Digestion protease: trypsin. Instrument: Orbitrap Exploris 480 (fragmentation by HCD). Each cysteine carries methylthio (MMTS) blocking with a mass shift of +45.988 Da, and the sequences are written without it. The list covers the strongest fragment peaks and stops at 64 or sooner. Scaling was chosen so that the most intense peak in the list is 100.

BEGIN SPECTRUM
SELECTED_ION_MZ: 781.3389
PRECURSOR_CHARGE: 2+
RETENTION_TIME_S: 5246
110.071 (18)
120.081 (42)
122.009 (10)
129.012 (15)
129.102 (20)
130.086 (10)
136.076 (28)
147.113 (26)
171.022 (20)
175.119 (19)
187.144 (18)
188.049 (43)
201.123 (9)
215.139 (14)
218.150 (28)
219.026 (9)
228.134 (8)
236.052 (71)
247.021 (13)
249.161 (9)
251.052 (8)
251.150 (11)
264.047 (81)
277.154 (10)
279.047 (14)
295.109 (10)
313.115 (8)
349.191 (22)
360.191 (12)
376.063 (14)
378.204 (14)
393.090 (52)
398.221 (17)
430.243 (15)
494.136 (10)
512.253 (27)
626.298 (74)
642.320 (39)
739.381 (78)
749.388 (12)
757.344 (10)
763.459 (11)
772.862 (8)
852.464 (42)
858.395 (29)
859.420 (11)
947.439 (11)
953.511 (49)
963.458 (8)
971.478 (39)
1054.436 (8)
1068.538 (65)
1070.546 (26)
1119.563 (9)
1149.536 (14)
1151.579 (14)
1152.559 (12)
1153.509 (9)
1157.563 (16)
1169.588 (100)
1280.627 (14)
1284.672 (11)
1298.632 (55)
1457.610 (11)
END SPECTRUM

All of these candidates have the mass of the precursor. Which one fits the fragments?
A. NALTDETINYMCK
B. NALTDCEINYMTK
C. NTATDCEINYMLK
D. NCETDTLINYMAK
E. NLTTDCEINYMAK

Result: D, NCETDTLINYMAK. Matched b and y ions by option: 1 for A, 1 for B, 1 for C, 14 for D and 7 for E.

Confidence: 0.99
Peak annotations:
ion	m/z
y1	147.11
y2	218.15
y3	349.19
y4	512.25
y5	626.30
y6	739.38
y7	852.46
y8	953.51
y9	1068.54
y10	1169.59
y11	1298.63
b2	264.05
b3	393.09
b4	494.14
y1-H2O	129.10
y1-NH3	130.09
y2-NH3	201.12
y10-H2O	1151.58
y10-NH3	1152.56
y11-H2O	1280.63
b2-NH3	247.02
b3-NH3	376.06
a2	236.05
int(TL-CO)	187.14
int(TL)	215.14
int(IN)	228.13
int(CE-CO)	251.05
int(CE)	279.05
int(YM)	295.11
imm. Y	136.08